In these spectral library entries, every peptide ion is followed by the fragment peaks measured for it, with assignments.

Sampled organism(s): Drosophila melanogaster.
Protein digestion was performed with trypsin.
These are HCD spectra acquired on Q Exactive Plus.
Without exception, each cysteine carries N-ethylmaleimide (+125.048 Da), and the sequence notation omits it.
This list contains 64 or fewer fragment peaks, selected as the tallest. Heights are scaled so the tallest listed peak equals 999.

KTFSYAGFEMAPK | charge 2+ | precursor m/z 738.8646
104.0535	70	M immonium
110.0717	112	?
120.0812	117	F immonium
129.1025	999	y1-H2O
130.0866	53	y1-NH3
136.0758	76	Y immonium
137.1166	555	?
147.1130	127	y1
155.1271	58	?
175.1192	102	?
185.1281	50	?
185.1650	106	?
193.0974	37	?
209.0923	37	?
212.1395	75	b2-H2O
213.1599	36	?
221.1284	49	?
226.1184	63	?
226.1550	135	y2-H2O
230.1501	119	b2
231.1498	41	?
243.1449	50	?
244.1658	856	y2
251.1503	86	?
315.2025	169	y3
322.1875	43	?
333.1917	48	?
377.2189	44	b3
446.2425	122	y4
452.1779	47	?
464.2510	53	b4
469.2066	53	int(FSYA)
487.2156	47	?
564.3369	37	?
568.2750	82	?
586.2832	112	?
607.2540	40	?
617.3351	88	?
627.3139	70	b5
632.3928	153	?
664.3425	133	?
680.3406	37	b6-H2O
698.3530	95	b6
699.3661	61	?
721.8514	37	?
722.3533	43	y6
729.8569	160	precursor-H2O++
730.3602	398	?
779.3726	351	y7
788.4872	38	?
850.4129	252	y8
892.4526	306	?
991.5211	204	?
1013.4748	177	y9
1031.4838	95	b9
1100.5087	237	y10
1110.6410	36	?
1127.6666	333	?
1162.5242	77	b10
1215.5531	53	b11-H2O
1233.5615	346	b11
1247.5787	348	y11
1330.6106	41	b12
1348.6263	318	y12
Certainty: 99%

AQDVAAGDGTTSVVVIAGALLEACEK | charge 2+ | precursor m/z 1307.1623
183.0767	47	b2-NH3
200.1032	194	b2
215.1029	47	int(DV)
244.0936	53	int(QD)
271.1406	51	?
286.1400	150	int(DVA)
298.1034	49	b3-NH3
315.1303	529	b3
343.1622	68	int(QDV)
357.1770	162	int(DVAA)
386.1673	125	?
386.2035	197	a4
397.1722	113	b4-NH3
414.1987	307	b4
428.2133	93	?
440.2144	61	?
457.2050	68	?
457.2411	97	a5
468.2074	123	b5-NH3
485.2360	268	b5
504.2129	245	y3
511.2529	74	?
528.2779	67	a6
556.2730	237	b6
575.2496	268	y4
613.2963	86	b7
704.2924	318	y5
728.3237	159	b8
785.3428	50	b9
817.3741	288	y6
859.4175	60	?
868.3823	91	b10-H2O
886.3884	129	b10
930.4616	250	y7
969.4283	63	b11-H2O
987.4384	60	b11
1001.5026	89	y8
1056.4584	69	b12-H2O
1058.5198	653	y9
1129.5575	999	y10
1137.5128	93	?
1155.5288	149	b13-H2O
1173.5342	80	b13
1242.6417	687	y11
1254.6012	74	b14-H2O
1272.6042	151	b14
1289.6550	52	?
1298.1614	62	precursor-H2O++
1341.7117	602	y12
1353.6583	86	b15-H2O
1371.6730	125	b15
1440.7792	755	y13
1467.7507	59	?
1484.7660	99	b16
1539.8497	252	y14
1626.8800	367	y15
1727.9294	367	y16
1828.9762	142	y17
1886.0016	330	y18
2001.0281	204	y19
2058.0466	543	y20
2068.1116	55	?
2129.0842	333	y21
2200.1235	256	y22
Certainty: 99%

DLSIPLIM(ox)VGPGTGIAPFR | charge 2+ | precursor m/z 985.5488
136.0759	34	?
171.3170	36	?
171.4284	29	?
173.1287	33	?
175.1191	64	y1
183.1129	22	?
183.1494	59	int(IP-CO)
185.1279	20	int(IA)
199.1808	22	?
201.1235	128	a2
211.1443	145	int(IP)
229.1186	173	b2
270.1441	22	?
288.1559	21	a3
298.1400	550	b3-H2O
316.1506	350	b3
324.2284	95	int(IPL)
326.1712	22	?
341.1463	25	?
383.2294	72	?
393.2499	27	?
401.2403	22	a4
411.2242	257	b4-H2O
419.2405	190	y3
429.2351	36	b4
439.2560	41	?
469.2043	22	?
471.2639	137	int(PLIM(ox))
490.2776	124	y4
506.3359	33	?
508.2771	25	b5-H2O
542.3388	29	?
570.3325	156	int(PLIM(ox)V)
621.3619	54	b6-H2O
627.3546	60	int(PLIM(ox)VG)
639.3715	35	b6
660.3829	58	y6
666.3599	29	y13++
734.4461	36	b7-H2O
739.4315	76	y15-CH4SO++
762.4283	39	y15-H2O++
771.4298	999	y15++
827.9716	69	y16++
915.5057	261	y9
942.5195	27	?
943.0209	38	?
955.5009	21	y10-NH3
972.5269	540	y10
980.5535	24	b9-H2O
1052.5828	21	?
1071.5957	217	y11
1123.6233	28	?
1133.5693	24	?
1154.6326	80	y12-CH4SO
1204.6005	44	?
1218.6309	301	y12
1267.7220	33	y13-CH4SO
1291.6815	33	?
1314.6357	24	?
1331.7163	122	y13
1367.7433	24	?
1444.7954	40	y14
1477.8549	208	y15-CH4SO
1541.8527	696	y15
Certainty: 99%